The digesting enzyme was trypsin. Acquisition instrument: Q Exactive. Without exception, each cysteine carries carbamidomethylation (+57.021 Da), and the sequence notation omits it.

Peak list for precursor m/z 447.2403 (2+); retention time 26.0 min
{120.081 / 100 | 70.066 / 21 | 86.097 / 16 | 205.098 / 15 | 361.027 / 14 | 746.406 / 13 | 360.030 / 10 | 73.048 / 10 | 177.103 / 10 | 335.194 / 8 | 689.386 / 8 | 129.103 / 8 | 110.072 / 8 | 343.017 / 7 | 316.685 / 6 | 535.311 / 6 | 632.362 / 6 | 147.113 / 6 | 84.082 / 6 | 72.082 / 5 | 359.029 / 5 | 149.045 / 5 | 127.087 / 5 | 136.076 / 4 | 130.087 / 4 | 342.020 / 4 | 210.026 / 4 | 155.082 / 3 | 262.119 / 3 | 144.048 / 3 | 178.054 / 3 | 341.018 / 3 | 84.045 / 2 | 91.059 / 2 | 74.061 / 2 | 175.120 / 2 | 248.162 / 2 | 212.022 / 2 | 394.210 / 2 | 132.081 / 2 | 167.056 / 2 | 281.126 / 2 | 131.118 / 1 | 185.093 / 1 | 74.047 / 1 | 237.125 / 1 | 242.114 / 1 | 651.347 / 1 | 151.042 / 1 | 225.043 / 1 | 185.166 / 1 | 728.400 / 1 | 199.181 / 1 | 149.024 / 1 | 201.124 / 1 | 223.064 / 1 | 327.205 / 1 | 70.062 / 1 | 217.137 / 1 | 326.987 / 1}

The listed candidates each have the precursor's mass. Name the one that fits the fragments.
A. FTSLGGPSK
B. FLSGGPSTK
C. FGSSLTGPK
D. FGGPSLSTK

D

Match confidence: 0.99
Peak labels: {"147.113": "y1", "248.162": "y2", "335.194": "y3", "535.311": "y5", "632.362": "y6", "316.685": "y6²⁺", "689.386": "y7", "746.406": "y8", "205.098": "b2", "262.119": "b3", "129.103": "y1-H2O", "130.087": "y1-NH3", "728.400": "y8-H2O", "177.103": "a2", "127.087": "internal GP-CO", "155.082": "internal GP", "185.093": "internal PS", "201.124": "internal SL", "242.114": "internal GPS", "70.066": "imm. P", "74.061": "imm. T", "84.082": "imm. K-NH3", "86.097": "imm. L/I", "120.081": "imm. F"}